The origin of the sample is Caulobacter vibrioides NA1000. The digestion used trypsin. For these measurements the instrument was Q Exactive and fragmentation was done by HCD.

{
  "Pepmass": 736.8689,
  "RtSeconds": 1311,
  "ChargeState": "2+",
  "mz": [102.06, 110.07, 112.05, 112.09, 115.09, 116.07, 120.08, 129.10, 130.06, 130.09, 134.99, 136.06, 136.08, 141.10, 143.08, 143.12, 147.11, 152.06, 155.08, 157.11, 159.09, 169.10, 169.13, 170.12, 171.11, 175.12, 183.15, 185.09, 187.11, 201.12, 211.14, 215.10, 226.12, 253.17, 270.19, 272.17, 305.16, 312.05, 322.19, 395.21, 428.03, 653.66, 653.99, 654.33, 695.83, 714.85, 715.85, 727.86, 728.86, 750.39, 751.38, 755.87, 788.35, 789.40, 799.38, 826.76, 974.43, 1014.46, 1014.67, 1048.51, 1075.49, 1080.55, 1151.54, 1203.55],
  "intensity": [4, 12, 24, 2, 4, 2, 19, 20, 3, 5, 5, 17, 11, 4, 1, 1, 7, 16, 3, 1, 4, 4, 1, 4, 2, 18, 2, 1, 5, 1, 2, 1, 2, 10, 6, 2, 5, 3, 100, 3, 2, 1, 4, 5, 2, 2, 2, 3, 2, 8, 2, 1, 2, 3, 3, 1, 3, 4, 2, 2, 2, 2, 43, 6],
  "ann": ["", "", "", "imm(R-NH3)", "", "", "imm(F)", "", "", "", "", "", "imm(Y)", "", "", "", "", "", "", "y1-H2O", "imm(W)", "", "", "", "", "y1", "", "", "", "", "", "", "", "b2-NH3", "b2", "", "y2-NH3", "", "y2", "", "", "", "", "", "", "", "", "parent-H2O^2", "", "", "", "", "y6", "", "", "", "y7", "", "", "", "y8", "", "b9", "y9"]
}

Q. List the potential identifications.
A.
1. IRQTWTYSDFR | firm, 99%

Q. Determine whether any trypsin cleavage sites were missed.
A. Yes, 1; the enzyme did not cut after R2.